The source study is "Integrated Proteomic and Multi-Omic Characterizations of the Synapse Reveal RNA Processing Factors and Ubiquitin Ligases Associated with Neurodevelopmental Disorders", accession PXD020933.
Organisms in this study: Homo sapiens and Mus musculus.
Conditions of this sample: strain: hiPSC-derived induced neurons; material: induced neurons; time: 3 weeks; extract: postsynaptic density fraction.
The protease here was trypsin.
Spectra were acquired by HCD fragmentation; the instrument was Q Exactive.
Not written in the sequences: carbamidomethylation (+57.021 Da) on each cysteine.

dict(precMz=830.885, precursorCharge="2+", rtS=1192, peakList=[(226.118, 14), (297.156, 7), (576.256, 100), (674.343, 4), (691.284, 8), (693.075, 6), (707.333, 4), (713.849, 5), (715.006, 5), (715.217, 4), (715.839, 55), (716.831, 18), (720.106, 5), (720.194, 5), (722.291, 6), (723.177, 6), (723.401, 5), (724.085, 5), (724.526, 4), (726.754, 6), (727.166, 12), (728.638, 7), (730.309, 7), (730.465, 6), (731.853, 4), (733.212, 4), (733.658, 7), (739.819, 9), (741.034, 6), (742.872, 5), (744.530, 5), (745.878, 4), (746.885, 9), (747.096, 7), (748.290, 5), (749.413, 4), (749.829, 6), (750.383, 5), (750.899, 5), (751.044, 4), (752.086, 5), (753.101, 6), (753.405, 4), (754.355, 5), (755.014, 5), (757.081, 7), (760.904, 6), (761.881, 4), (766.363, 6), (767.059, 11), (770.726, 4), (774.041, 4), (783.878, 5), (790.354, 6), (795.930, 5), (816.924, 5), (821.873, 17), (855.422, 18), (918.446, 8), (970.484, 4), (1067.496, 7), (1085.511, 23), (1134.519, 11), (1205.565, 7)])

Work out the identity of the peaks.
ion	m/z
y5	576.256
y6	691.284
y7	790.354
y8	918.446
y10	1134.519
y11	1205.565
y13^2	715.839
y14^2	766.363
b9	970.484
b10	1085.511
b10-H2O	1067.496
p-H2O^2	821.873
internal PQ	226.118
internal PQA	297.156

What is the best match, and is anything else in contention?
ETPQASEKVDPGSCR
Confidence: 99%

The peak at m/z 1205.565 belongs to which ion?
m/z 1205.565: y11, the last 11 residues (ASEKVDPGSCR), charge 1+.

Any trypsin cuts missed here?
1; cleavage was missed after K8.

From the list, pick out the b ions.
b9 and b10.

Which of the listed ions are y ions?
y5, y6, y7, y8, y10, y11, y13 and y14.